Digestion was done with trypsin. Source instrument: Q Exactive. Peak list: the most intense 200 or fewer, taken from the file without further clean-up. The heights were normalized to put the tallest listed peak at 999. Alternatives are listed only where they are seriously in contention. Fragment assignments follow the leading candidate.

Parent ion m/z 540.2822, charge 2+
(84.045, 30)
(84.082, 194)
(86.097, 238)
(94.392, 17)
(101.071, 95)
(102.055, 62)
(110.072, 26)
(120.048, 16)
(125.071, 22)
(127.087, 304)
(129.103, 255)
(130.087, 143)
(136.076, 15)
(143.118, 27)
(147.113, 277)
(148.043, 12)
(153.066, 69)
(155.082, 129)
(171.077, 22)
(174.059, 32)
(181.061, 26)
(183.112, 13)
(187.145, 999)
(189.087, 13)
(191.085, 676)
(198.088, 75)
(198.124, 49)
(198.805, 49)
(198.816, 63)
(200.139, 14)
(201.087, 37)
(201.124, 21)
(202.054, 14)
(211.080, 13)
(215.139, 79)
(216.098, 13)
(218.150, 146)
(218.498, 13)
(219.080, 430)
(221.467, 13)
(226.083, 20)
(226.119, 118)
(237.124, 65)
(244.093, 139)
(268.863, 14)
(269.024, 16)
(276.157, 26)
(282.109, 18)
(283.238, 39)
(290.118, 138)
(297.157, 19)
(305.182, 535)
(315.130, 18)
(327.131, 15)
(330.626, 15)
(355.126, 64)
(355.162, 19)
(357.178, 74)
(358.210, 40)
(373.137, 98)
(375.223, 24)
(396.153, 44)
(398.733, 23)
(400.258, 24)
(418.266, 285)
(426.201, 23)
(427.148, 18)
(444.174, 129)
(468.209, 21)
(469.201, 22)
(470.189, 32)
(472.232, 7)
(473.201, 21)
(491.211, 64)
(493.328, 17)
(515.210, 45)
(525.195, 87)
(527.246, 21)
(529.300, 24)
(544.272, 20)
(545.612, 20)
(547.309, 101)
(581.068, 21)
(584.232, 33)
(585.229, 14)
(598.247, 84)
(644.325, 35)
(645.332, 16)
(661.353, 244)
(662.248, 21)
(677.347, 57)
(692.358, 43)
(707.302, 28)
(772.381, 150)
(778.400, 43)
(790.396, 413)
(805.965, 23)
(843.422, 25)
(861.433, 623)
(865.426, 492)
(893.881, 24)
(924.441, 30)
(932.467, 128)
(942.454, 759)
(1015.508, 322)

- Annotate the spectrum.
  y1 +K = 147.113 | y2 +E = 276.157 | y3 +V = 375.223 | y6 +SNT = 677.347 | y7 +T = 778.400 | y8 +S = 865.426 | b2 +TI = 215.139 | y1-H2O = 129.103 | y1-NH3 = 130.087 | a2 = 187.145 | imm. E-H2O = 84.045 | imm. K-NH3 = 84.082 | imm. L/I = 86.097 | imm. E = 102.055

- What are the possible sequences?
  TISTSNTVEK, probability 0.98
Likely co-fragmented peptide: M[Oxidation]AAENEISAK (2+), giving y2 = 218.150 | b2 = 219.080 | b3 = 290.118 | y3 = 305.182 | y4 = 418.266 | y5 = 547.309 | y6 = 661.353 | b6 = 662.248 | y7 = 790.396 | y8 = 861.433 | y9 = 932.467